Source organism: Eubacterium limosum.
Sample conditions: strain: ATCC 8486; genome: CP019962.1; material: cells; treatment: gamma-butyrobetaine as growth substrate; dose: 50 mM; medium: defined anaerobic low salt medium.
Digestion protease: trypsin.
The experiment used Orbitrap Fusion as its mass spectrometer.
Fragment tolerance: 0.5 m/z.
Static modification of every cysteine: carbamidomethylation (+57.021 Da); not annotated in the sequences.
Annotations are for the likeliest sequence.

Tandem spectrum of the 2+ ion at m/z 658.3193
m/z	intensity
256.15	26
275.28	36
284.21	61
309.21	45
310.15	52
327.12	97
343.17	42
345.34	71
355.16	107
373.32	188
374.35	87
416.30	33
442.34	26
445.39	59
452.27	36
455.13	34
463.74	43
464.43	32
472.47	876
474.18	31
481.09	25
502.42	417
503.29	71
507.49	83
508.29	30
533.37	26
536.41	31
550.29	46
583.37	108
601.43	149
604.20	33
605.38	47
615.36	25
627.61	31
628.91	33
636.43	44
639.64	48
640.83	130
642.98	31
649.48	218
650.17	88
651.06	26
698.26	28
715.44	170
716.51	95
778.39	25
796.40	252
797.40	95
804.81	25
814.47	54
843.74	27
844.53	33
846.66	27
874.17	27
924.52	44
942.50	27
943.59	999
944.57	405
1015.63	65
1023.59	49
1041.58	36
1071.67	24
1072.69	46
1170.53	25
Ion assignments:
275.28 y2
374.35 y3
445.39 y4
502.42 y5
601.43 y6
846.66 y8
943.59 y9
472.47 y9++
1071.67 y11
536.41 y11++
373.32 b4
814.47 b8
942.50 b10
1041.58 b11
284.21 b3-H2O
355.16 b4-H2O
452.27 b5-H2O
583.37 b6-H2O
698.26 b7-NH3
796.40 b8-H2O
924.52 b10-H2O
1023.59 b11-H2O
345.34 a4
442.34 a5
715.44 y7 or b7
649.48 parent-H2O++
650.17 parent-NH3++
503.29 y5 M+1
944.57 y9 M+1
Rank 1: EN[Deamidated]GAPMNVGAVQK
Confidence in the match: good
Monoisotopic mass: 1314.6238 Da
Error: +0.2 ppm
Share of listed intensity explained: 75%
Backbone bonds with an ion: 8 of 12
Measured neutral mass: 1314.624 Da
Order not shown by the fragments: E1-N2, G3-A4, M6-N7, Q12-K13